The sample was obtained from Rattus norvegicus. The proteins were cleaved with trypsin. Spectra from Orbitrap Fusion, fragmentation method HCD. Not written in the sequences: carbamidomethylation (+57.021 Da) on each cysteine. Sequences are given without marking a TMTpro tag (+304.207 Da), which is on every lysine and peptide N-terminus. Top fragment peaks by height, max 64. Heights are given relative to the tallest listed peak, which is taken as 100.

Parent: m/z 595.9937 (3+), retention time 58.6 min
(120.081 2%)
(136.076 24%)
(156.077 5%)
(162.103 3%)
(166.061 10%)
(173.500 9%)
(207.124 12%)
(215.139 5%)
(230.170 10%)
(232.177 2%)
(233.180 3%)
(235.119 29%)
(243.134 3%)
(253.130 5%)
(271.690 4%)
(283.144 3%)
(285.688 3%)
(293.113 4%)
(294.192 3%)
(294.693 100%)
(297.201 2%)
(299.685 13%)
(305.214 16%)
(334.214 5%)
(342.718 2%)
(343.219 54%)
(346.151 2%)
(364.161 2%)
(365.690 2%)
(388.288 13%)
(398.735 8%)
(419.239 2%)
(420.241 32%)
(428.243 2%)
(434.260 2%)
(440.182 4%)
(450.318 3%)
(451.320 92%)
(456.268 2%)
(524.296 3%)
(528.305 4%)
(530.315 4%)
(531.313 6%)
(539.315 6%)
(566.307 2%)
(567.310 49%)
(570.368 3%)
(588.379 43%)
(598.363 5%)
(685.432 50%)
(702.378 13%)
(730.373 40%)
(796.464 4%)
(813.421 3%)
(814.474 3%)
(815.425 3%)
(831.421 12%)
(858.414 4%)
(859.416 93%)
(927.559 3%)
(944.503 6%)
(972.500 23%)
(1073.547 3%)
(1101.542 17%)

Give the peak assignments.
mz,ion
120.081,Imm-F
136.076,Imm-Y
207.124,int(PH-CO)
215.139,int(EL-CO)
235.119,int(PH)
243.134,int(EL)
293.113,int(YE)
294.693,y2^2+
305.214,cleaved tag
343.219,y3^2+
346.151,int(EPH-H2O)
364.161,int(EPH)
398.735,y4-H2O^2+
420.241,b1
440.182,int(FYE)
451.320,y1
539.315,a2
567.310,b2
570.368,y2-H2O
588.379,y2
685.432,y3
702.378,a3
730.373,b3
796.464,y4-H2O
814.474,y4
831.421,a4
859.416,b4
927.559,y5
944.503,a5
972.500,b5
1073.547,a6
1101.542,b6

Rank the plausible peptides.
1) DFYELEPHK, very high, 99%

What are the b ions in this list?
b1, b2, b3, b4, b5 and b6.

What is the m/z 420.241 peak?
m/z 420.241 corresponds to b1, i.e. the first residue (D), charge 1+.

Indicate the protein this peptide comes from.
Glycogen phosphorylase, muscle form (Pygm, P09812), residues 471 to 479; the same sequence is also encoded elsewhere (other genes: 1).